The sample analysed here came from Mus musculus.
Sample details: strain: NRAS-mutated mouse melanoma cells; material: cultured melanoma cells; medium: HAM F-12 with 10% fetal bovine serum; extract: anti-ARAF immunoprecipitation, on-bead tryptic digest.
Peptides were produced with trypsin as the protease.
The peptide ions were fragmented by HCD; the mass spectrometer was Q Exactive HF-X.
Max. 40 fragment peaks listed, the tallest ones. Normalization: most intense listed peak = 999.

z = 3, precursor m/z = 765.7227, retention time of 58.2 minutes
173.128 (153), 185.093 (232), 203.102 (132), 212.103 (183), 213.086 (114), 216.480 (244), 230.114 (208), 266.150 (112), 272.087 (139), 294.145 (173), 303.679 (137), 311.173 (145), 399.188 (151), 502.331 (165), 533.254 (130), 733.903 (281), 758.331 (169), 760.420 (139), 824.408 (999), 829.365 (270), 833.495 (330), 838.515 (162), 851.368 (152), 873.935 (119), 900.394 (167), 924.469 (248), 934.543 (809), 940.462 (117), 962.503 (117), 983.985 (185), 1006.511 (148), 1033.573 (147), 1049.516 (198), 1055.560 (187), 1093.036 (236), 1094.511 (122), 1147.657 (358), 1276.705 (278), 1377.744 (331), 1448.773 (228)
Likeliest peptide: QTVSSDSAAATENVTSMINLKK, 99%
Modified residues: none; Precursor error: +1.7 ppm; Bonds covered: 11 of 21; Protein match: Selenocysteine insertion sequence-binding protein 2 (Secisbp2, Q3U1C4); Position in protein: 308-329; Organism: Mus musculus
Ions assigned:
502.331,y4
833.495,y7
934.543,y8
1147.657,y10
1276.705,y11
1377.744,y12
1448.773,y13
760.420,y14++
940.462,y18++
983.985,y19++
230.114,b2
212.103,b2-H2O
213.086,b2-NH3
311.173,b3-H2O
399.188,b4-NH3
758.331,b8-H2O
829.365,b9-H2O
900.394,b10-H2O